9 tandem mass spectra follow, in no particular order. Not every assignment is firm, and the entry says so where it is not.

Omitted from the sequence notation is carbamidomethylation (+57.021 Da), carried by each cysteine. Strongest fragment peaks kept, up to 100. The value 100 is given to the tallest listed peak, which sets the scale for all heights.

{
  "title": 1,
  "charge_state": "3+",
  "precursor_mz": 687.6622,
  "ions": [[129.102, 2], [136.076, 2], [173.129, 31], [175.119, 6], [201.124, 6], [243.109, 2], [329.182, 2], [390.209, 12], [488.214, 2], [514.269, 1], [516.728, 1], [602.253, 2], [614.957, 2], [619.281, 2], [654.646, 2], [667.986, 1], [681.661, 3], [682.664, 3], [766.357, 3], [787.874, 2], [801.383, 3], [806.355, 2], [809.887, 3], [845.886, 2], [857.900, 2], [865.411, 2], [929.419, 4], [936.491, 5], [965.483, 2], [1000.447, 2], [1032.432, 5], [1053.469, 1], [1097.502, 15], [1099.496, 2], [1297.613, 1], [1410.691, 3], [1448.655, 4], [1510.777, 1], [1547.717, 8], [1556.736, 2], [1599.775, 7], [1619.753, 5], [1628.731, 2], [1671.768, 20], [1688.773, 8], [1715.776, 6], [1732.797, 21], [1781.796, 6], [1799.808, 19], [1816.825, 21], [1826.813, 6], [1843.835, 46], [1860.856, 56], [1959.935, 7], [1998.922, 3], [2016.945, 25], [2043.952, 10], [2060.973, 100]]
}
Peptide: unidentified

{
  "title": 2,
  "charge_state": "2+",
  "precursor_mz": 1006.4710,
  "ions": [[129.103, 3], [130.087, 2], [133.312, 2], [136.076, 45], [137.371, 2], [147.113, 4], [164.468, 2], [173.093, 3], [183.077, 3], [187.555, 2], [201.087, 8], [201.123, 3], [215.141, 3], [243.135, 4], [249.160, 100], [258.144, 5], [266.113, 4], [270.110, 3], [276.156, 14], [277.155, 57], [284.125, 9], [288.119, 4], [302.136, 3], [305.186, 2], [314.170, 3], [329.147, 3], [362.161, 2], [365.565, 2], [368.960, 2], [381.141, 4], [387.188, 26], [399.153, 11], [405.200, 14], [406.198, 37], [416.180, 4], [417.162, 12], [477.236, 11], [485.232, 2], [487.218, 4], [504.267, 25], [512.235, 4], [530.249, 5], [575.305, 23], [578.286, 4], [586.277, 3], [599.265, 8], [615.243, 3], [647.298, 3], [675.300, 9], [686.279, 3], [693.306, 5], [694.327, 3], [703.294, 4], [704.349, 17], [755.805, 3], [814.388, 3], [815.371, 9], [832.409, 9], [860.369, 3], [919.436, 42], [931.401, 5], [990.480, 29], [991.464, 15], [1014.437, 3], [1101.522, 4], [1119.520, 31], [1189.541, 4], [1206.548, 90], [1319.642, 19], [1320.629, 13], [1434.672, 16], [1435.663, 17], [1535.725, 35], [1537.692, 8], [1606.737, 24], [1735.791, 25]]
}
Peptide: YIQ(deam)ATDLSEASQEAVEEK 0.99
Assigned peaks:
y1-H2O+ 129.103
y1-NH3+ 130.087
imm. Y 136.076
y1+ 147.113
internal AT 173.093
internal Q(deam)A 201.087
internal LS 201.123
internal IQ(deam)-CO 215.141
internal IQ(deam) 243.135
a2+ 249.160
y2-H2O+ 258.144
internal ATD-H2O 270.110
y2+ 276.156
b2+ 277.155
internal Q(deam)AT-H2O 284.125
internal ATD 288.119
internal Q(deam)AT 302.136
internal IQ(deam)A 314.170
internal QEA 329.147
y3-H2O+ 387.188
y3+ 405.200
b3+ 406.198
internal EASQ 416.180
internal Q(deam)ATD 417.162
b4+ 477.236
y4+ 504.267
y5+ 575.305
b5+ 578.286
b6-H2O+ 675.300
b6+ 693.306
y6+ 704.349
y7-H2O+ 814.388
y7-NH3+ 815.371
y7+ 832.409
y8+ 919.436
y9+ 990.480
y10-H2O+ 1101.522
y10+ 1119.520
y11-NH3+ 1189.541
y11+ 1206.548
y12+ 1319.642
y13+ 1434.672
y14+ 1535.725
y15+ 1606.737
y16+ 1735.791

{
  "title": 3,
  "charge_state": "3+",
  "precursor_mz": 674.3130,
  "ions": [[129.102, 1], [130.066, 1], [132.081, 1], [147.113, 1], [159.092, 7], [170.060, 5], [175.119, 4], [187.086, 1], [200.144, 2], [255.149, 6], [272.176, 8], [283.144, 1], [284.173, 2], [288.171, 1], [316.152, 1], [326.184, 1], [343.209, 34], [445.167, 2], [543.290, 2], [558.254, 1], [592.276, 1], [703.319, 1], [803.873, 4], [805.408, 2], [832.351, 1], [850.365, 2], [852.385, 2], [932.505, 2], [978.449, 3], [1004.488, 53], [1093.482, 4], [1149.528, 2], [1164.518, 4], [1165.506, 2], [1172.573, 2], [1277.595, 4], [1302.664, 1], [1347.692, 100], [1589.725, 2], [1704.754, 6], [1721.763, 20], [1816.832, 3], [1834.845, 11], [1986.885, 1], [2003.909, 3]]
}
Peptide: unidentified

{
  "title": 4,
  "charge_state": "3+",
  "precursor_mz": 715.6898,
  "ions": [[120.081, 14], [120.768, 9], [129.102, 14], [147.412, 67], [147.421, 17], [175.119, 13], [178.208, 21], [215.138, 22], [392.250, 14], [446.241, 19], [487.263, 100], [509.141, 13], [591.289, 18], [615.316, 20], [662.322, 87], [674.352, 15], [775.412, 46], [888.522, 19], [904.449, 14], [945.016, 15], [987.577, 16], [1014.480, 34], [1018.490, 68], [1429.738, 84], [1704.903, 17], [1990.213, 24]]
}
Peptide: KVW(diox)LDPNEINEIANTNSR 0.85
Assigned peaks:
y1+ 175.119
b3+ 446.241
y5+ 591.289
y6+ 662.322
b5+ 674.352
y7+ 775.412
y8+ 904.449
y9+ 1018.490

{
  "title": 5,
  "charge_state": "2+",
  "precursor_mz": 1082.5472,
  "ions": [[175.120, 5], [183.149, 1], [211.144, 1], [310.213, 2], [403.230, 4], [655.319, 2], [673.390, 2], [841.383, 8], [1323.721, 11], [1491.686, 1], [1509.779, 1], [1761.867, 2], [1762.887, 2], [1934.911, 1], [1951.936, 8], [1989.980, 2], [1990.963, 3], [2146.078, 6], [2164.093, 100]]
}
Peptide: IVPIVEPEVLPDGEHDLDR and a sodium ion in place of a proton (+21.982 Da), position not fixed by the fragments 0.40
Assigned peaks:
y1+ 175.120
b3+ 310.213
y3+ 403.230
y5+ 655.319
b6+ 673.390
y7+ 841.383
b12+ 1323.721
b14+ 1509.779
b16+ 1761.867
y17-NH3+ 1934.911
y17+ 1951.936
b18+ 1989.980
prec+ 2164.093

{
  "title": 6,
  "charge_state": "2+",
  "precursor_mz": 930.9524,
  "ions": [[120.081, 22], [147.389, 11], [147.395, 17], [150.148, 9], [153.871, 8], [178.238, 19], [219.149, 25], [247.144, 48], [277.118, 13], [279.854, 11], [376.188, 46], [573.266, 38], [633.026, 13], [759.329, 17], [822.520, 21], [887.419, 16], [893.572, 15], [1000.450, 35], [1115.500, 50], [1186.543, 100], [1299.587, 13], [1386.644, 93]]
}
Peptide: VFEVSLADLQADT(-h2o)DAER 0.35; else VFEVSLADLQADTD(-h2o)AER 0.35; else VFEVSLADLQADTDAE(-h2o)R 0.15
Assigned peaks under the best match:
imm. F 120.081
a2+ 219.149
b2+ 247.144
internal FE 277.118
b3+ 376.188
y5+ 573.266
y7+ 759.329
y10+ 1115.500
y11+ 1186.543
y13+ 1386.644

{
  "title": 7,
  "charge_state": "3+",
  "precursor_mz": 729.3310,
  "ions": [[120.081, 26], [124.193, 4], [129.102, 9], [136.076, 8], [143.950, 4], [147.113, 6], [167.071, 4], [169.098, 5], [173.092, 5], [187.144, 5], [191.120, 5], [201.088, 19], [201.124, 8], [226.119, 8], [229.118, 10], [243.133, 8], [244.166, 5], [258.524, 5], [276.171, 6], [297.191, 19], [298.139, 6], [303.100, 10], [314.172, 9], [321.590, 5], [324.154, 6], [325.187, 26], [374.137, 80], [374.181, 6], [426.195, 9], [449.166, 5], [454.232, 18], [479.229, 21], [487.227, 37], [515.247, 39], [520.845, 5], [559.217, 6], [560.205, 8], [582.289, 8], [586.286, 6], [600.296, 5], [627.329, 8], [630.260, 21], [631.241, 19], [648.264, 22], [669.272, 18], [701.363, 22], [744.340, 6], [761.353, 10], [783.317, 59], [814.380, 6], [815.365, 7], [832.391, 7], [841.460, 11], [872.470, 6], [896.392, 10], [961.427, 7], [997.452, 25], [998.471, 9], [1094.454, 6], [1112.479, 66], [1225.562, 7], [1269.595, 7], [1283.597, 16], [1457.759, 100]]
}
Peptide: QAFDDAIAELDTLNEDS(fo)YK 0.85
Assigned peaks:
imm. F 120.081
y1-H2O+ 129.102
imm. Y 136.076
y1+ 147.113
internal IAE 314.172
internal AFDD 449.166
b5-H2O+ 559.217
b5-NH3+ 560.205
b6-H2O+ 630.260
b6-NH3+ 631.241
b6+ 648.264
y5+ 669.272
b7+ 761.353
y6+ 783.317
b8-H2O+ 814.380
b8-NH3+ 815.365
b8+ 832.391
b9+ 961.427
y8+ 997.452
y9+ 1112.479
y10+ 1225.562

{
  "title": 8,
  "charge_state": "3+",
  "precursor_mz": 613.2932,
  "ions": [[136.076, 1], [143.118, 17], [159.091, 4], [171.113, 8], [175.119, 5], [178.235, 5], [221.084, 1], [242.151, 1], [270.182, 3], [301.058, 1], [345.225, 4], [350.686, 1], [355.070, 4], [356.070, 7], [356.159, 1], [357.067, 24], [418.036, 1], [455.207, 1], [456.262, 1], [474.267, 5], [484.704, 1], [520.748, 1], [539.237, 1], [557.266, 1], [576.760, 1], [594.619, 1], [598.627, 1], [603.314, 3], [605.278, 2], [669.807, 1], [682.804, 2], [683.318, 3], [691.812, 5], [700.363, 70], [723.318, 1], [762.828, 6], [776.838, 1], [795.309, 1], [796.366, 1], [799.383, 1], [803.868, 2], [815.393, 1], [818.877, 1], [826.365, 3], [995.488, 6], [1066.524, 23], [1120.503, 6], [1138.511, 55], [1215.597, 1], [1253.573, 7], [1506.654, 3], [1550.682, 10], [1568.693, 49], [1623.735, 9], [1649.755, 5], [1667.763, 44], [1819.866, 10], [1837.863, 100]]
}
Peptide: GLVWETSVLDPEEGIR + a calcium ion in place of two protons (+37.947 Da) (site open) 0.90
Assigned peaks:
a2+ 143.118
imm. W 159.091
b2+ 171.113
y1+ 175.119
b3+ 270.182
y3+ 345.225
y6++ 350.686
b4+ 456.262
y4+ 474.267
y10++ 576.760
y5+ 603.314
y12-H2O++ 682.804
y12++ 691.812
y6+ 700.363
b10-H2O+ 1120.503
b10+ 1138.511
y11+ 1253.573
b14+ 1550.682
y13+ 1568.693
y14-H2O+ 1649.755
y14+ 1667.763
prec+ 1837.863

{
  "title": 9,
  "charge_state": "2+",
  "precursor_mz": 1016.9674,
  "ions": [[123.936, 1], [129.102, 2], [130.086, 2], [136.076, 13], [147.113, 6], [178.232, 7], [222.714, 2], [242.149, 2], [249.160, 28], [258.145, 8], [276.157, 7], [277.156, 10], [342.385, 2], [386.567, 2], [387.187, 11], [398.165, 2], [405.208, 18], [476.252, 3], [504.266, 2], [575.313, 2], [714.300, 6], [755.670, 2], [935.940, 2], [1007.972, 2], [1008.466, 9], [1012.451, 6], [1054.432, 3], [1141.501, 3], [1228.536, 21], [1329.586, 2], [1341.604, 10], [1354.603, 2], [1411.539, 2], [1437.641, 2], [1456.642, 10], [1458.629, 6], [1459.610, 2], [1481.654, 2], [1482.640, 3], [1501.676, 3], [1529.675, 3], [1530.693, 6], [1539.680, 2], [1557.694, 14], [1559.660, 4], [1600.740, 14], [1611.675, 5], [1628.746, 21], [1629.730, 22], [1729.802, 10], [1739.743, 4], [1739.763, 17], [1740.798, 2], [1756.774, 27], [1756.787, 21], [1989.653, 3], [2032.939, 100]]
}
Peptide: YIQATDLSEASQEAVEEK, carrying a sodium ion in place of a proton (+21.982 Da) at an undetermined site 0.90
Assigned peaks:
y1-H2O+ 129.102
y1-NH3+ 130.086
imm. Y 136.076
y1+ 147.113
internal IQ 242.149
a2+ 249.160
y2-H2O+ 258.145
y2+ 276.157
b2+ 277.156
y3-H2O+ 387.187
b3+ 405.208
b4+ 476.252
y4+ 504.266
y5+ 575.313
prec-H2O++ 1007.972
prec-NH3++ 1008.466
y9+ 1012.451
y10+ 1141.501
y11+ 1228.536
y12+ 1341.604
y13+ 1456.642
b13+ 1458.629
a14+ 1501.676
b14+ 1529.675
y14-H2O+ 1539.680
y14+ 1557.694
a15+ 1600.740
y15-NH3+ 1611.675
b15+ 1628.746
b16-H2O+ 1739.763
y16+ 1756.787
prec+ 2032.939

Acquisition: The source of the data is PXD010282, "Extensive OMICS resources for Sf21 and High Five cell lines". Species in the dataset: Spodoptera frugiperda and Trichoplusia ni. Peptides were produced with trypsin as the protease. Fragment m/z values are singly charged equivalents where a charge could be assigned, and as recorded otherwise.